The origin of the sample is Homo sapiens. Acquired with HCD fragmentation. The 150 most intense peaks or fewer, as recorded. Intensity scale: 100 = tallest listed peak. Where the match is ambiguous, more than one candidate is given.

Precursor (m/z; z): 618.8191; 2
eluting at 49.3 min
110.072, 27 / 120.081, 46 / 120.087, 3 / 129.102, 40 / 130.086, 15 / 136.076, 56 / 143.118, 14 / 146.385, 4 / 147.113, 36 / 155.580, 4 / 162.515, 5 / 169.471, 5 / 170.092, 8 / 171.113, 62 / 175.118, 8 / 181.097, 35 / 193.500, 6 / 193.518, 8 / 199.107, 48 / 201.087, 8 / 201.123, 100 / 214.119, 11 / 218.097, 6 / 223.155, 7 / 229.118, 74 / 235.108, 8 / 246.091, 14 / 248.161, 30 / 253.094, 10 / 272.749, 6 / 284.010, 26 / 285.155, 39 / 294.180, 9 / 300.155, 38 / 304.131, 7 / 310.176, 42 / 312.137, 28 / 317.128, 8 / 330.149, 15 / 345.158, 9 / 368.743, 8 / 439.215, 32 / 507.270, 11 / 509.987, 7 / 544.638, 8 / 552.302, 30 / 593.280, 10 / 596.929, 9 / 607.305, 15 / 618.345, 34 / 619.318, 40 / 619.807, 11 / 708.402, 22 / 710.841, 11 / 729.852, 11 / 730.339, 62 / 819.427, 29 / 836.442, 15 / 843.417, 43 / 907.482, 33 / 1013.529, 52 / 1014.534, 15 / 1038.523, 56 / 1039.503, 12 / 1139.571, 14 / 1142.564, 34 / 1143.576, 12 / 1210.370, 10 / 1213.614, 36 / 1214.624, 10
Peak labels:
mz,ion
147.113,y1
310.176,y2
439.215,y3
552.302,y4
708.402,y6
836.442,y7
907.482,y8
1038.523,y9
1139.571,y10
199.107,b2
330.149,b3
129.102,y1-18
130.086,y1-17
819.427,y7-17
181.097,b2-18
312.137,b3-18
171.113,a2
285.155,QGV internal
304.131,TMA internal
136.076,imm Y
Possible identities: {"PTMAQGVIEYK": 0.50, "PTMAQGVLEYK": 0.50}
These differ only by I and L, which have the same mass.